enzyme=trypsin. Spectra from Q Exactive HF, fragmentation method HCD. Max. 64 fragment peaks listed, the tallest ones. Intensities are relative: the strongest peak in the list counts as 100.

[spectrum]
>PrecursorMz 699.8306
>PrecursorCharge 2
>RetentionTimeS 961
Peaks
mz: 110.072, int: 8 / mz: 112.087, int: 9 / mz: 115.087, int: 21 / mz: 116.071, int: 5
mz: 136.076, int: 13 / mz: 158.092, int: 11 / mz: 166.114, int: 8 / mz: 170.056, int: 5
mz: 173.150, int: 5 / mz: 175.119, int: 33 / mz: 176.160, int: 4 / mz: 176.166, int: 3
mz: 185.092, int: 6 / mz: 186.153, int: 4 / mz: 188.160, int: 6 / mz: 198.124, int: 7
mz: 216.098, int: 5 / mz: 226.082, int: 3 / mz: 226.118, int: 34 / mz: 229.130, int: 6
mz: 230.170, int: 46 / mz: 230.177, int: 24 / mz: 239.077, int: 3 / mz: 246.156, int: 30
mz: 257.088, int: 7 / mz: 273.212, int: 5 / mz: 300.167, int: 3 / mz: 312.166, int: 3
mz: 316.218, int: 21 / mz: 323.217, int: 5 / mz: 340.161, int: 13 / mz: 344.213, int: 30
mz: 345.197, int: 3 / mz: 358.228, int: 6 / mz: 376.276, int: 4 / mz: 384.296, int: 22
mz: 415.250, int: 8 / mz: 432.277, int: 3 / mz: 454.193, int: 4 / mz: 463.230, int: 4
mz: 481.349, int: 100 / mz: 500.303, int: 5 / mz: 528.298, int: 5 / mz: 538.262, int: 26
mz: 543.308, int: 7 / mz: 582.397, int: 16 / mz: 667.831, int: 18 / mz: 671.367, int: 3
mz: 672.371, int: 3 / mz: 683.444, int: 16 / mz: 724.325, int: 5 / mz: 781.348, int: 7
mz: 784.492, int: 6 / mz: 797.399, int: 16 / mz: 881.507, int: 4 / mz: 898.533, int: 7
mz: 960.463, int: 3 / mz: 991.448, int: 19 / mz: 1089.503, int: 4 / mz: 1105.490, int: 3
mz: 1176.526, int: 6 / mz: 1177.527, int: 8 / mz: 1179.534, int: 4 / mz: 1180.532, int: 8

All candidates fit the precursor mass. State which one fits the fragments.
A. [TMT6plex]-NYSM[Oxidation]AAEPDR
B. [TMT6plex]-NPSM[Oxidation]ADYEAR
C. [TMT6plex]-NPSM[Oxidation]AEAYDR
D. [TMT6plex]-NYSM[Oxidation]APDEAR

Which one? B, [TMT6plex]-NPSM[Oxidation]ADYEAR. The counts of b and y ions that match are 2 for A, 6 for B, 4 for C and 3 for D.

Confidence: 99%
Annotated peaks:
* 112.087 = imm(R-NH3)
* 136.076 = imm(Y)
* 158.092 = y1-NH3
* 175.119 = y1
* 229.130 = y2-NH3
* 230.170 = tag ion
* 246.156 = y2
* 316.218 = a1
* 344.213 = b1
* 500.303 = a3
* 528.298 = b3
* 538.262 = y4
* 667.831 = precursor-CH4SO(2+)
* 724.325 = y6
* 797.399 = b6-CH4SO
* 960.463 = b7-CH4SO
* 991.448 = y9-CH4SO
* 1089.503 = b8-CH4SO